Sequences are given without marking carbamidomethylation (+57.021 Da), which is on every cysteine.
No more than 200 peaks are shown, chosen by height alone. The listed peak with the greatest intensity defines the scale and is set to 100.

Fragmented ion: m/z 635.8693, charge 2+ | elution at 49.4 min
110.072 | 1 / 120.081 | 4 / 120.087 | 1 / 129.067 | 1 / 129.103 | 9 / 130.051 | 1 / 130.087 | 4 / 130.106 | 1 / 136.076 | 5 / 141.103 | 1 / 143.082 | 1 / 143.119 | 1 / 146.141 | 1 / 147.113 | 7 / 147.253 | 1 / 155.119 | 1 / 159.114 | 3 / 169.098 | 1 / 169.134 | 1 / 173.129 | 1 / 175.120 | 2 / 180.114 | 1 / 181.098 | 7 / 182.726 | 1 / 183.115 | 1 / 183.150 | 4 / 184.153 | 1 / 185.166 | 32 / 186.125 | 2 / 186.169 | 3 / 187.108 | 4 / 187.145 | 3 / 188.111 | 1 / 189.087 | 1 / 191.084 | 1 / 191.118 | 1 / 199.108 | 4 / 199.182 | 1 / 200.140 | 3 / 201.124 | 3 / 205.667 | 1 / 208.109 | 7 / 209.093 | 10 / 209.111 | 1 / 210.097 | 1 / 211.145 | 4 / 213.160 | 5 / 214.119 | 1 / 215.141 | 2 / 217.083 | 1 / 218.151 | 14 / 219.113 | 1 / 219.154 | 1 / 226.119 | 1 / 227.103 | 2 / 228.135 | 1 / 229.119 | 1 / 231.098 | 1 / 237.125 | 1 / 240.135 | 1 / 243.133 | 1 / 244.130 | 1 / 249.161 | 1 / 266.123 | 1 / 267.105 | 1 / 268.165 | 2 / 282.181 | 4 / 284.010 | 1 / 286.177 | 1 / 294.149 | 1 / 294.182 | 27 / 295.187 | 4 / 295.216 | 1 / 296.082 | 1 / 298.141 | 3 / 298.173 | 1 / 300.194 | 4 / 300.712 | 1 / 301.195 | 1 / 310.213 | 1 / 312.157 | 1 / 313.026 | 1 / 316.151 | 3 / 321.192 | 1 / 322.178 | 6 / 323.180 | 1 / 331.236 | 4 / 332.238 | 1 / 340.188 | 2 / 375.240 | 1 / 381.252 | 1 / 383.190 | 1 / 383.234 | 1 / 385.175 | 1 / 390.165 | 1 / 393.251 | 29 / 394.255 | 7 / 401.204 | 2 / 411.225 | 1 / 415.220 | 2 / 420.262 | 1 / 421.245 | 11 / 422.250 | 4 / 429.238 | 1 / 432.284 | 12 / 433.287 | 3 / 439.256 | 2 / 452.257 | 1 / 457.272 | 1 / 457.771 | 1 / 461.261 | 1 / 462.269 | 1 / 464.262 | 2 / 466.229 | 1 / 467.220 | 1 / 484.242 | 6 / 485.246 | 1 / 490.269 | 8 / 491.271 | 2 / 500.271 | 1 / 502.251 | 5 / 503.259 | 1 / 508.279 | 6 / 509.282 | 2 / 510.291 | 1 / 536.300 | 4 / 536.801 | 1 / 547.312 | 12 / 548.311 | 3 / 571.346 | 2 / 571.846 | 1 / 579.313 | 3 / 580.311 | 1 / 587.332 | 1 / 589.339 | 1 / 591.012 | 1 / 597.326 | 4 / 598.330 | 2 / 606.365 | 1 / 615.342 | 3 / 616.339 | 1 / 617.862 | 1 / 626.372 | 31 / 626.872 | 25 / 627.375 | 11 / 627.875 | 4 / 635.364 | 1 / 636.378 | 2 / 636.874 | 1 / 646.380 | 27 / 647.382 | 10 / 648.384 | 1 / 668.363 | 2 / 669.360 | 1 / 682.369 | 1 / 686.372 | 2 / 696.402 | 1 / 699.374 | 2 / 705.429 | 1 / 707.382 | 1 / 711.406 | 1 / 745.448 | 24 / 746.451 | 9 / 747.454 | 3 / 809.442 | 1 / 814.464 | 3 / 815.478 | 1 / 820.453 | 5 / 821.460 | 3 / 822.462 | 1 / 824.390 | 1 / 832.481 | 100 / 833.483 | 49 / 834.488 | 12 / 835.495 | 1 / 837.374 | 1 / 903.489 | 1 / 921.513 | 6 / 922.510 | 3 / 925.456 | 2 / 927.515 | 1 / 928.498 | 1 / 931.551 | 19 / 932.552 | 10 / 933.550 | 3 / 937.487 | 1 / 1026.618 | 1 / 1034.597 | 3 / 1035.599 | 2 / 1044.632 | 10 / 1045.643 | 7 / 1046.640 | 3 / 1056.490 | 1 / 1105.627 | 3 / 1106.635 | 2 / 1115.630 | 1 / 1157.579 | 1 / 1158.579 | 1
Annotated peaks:
ion	m/z
y1-H2O	129.103
y1-NH3	130.087
y1-H2O M+1	130.106
y1	147.113
internal VS-CO	159.114
internal VS-H2O	169.098
internal PL-CO	183.150
internal PL-CO M+1	184.153
internal LV-CO	185.166
internal LV-CO M+1	186.169
internal VS	187.108
internal TI-CO	187.145
internal VS M+1	188.111
internal DT-CO	189.087
a2	199.108
y2-H2O	200.140
y2-NH3	201.124
b2-H2O	209.093
b2-H2O M+1	210.097
internal PL	211.145
internal LV	213.160
internal TI	215.141
internal DT	217.083
y2	218.151
y2 M+1	219.154
b2	227.103
internal VSV-H2O	268.165
internal LVS-H2O	282.181
internal VSV	286.177
internal VDT-H2O	298.141
internal LVS	300.194
internal LVS M+1	301.195
internal PLV	310.213
internal VDT	316.151
b3-H2O	322.178
b3-H2O M+1	323.180
y3	331.236
y3 M+1	332.238
b3	340.188
internal SVVD	401.204
internal VVDT	415.220
b4-H2O	421.245
b4-H2O M+1	422.250
internal VDTI	429.238
y4	432.284
y4 M+1	433.287
b4	439.256
y9-H2O²⁺	457.272
y9-H2O²⁺ M+1	457.771
b5-H2O	508.279
b5-H2O M+1	509.282
y5	547.312
y5 M+1	548.311
y11²⁺	571.346
y11²⁺ M+1	571.846
y6	646.380
y6 M+1	647.382
y6 M+2	648.384
y7	745.448
y7 M+1	746.451
y7 M+2	747.454
y8-H2O	814.464
y8	832.481
y8 M+1	833.483
y8 M+2	834.488
y8 M+3	835.495
y9	931.551
y9 M+1	932.552
y9 M+2	933.550
y10-H2O	1026.618
y10	1044.632
y10 M+1	1045.643
y10 M+2	1046.640
Assignment: Q(deam)PLVSVVDTIAK
Probability: 0.99
Theoretical neutral mass: 1269.7180 Da | Protein: V-type proton ATPase subunit C 2 (ATP6V1C2, Q8NEY4) | Position in protein: 115-126

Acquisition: Taxon: Homo sapiens. The peptides result from digestion with trypsin. Ions fragmented via HCD.